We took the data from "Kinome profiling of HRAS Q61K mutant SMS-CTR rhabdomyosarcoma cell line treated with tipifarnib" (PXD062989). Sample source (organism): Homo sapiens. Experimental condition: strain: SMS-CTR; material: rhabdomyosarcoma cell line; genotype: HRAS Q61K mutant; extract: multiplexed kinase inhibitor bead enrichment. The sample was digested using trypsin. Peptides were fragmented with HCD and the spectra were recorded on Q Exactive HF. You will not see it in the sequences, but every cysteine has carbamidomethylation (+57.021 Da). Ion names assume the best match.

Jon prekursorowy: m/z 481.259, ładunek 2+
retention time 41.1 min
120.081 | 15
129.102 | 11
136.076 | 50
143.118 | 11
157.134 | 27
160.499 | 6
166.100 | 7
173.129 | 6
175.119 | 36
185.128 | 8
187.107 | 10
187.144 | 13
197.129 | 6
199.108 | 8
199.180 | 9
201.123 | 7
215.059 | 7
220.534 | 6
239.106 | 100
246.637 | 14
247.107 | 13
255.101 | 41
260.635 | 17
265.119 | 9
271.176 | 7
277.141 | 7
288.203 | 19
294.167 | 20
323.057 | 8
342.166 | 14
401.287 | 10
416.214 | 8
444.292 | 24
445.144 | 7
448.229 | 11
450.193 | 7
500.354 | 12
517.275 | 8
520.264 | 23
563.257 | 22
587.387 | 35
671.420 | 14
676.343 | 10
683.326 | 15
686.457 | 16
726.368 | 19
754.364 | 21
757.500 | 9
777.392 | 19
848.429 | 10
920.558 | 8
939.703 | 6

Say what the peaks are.
| m/z | ion |
|---|---|
| 175.12 | y1 |
| 448.23 | y3 |
| 563.26 | y4 |
| 676.34 | y5 |
| 777.39 | y6 |
| 848.43 | y7 |
| 185.13 | b2 |
| 157.13 | a2 |

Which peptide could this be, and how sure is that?
* LATIDWSR (0.99)

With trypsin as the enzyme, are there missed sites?
It has none.

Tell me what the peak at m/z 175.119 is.
Assignment for m/z 175.119: y1, i.e. the last residue (R), charge 1+.